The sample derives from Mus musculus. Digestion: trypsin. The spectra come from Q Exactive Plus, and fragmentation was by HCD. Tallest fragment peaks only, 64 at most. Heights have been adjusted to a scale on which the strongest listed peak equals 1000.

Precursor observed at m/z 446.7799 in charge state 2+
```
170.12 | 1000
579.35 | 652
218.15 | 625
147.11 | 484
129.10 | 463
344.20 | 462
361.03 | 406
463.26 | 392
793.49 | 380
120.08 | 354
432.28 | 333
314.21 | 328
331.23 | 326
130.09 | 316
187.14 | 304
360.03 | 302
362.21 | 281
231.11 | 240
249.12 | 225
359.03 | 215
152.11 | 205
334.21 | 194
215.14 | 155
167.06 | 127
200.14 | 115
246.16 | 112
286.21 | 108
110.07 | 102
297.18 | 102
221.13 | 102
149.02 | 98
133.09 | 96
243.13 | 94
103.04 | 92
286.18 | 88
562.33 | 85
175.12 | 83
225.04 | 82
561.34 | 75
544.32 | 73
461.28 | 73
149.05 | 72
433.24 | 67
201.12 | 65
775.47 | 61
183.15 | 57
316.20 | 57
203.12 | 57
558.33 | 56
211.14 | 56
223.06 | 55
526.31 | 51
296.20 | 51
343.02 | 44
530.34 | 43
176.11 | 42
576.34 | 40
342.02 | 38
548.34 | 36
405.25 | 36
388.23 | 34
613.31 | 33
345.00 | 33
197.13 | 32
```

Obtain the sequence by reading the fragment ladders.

Precursor m/z = 446.7799, charge = 2+, neutral mass = 891.545 Da.

The y series goes from the C-terminus, and its starting value is water plus a proton (19.018):
y1 147.11: +128.09 = K
y2 218.15: +71.04 = A
y3 331.23: +113.08 = L/I
y4 432.28: +101.05 = T
y5 579.35: +147.07 = F
y? 793.49: +214.14 = possibly L/I + T (order not shown)
MH+ minus the last y ion: 99.06 = V

b series (read from the N-terminus; start 1.007, a proton):
b? 314.21: +313.20 = a gap, not read here
b? 461.28: +147.07 = F
b? 562.33: +101.05 = T
End of the b ladder to MH+ - H2O: 312.21 = a gap consistent with R + R

That gives V[gap 214.14]FTLAK; these steps do not settle the rest. Mass does not tell L from I, so L stands for either.

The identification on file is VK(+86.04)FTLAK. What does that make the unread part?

214.14 Da is K(+86.04), whose residues add up to 214.132.
Its calculated mass is 891.543 Da, and the precursor gives 891.545.

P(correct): 0.90
Fragment annotation: 120.08 -> imm(F), 129.10 -> y1-H2O, 130.09 -> y1-NH3, 147.11 -> y1, 200.14 -> y2-H2O, 201.12 -> y2-NH3, 218.15 -> y2, 286.18 -> internal TLA, 286.21 -> a2, 296.20 -> b2-H2O, 297.18 -> b2-NH3, 314.21 -> b2, 331.23 -> y3, 344.20 -> internal FTL-H2O, 362.21 -> internal FTL, 432.28 -> y4, 433.24 -> internal FTLA, 461.28 -> b3, 463.26 -> internal K(+86.04)FT, 544.32 -> b4-H2O, 561.34 -> y5-H2O, 562.33 -> b4, 579.35 -> y5, 775.47 -> y6-H2O, 793.49 -> y6